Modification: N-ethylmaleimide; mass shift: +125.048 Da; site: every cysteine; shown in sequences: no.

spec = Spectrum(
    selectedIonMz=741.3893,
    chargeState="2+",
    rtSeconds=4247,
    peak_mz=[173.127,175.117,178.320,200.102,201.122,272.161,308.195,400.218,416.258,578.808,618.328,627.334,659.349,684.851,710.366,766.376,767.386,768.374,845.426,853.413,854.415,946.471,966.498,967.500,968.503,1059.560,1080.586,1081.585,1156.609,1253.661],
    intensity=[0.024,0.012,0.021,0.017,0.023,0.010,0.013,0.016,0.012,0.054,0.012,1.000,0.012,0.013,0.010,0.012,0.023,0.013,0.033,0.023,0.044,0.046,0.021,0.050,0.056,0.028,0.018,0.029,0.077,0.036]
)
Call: IDPPLTWNEIGAR
Est. probability: 99%
PTMs: none
Precursor mass error: -2.3 ppm
Matched intensity: 78%
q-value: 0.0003
Observed mass: 1480.764 Da
Peaks accounted for: 175.117 (y1) | 201.122 (a2) | 308.195 (internal PPL) | 416.258 (y4) | 578.808 (y10++) | 618.328 (y11-H2O++) | 627.334 (y11++) | 659.349 (y6) | 684.851 (y12++) | 845.426 (y7) | 946.471 (y8) | 1059.560 (y9) | 1156.609 (y10) | 1253.661 (y11)
Likely also present: SIAQILSGGQFTTR [z=2] - 272.161 (b3) | 400.218 (b4) | 853.413 (y8) | 966.498 (y9)

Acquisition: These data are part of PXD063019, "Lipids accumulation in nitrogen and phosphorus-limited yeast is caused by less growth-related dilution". Species listed for the study: Yarrowia lipolytica and Rhodotorula toruloides. Recorded for this sample: strain: IFO0880; material: cells; method: label-free data-dependent acquisition, Orbitrap Fusion Lumos. Proteins were digested with trypsin. Fragmentation: HCD.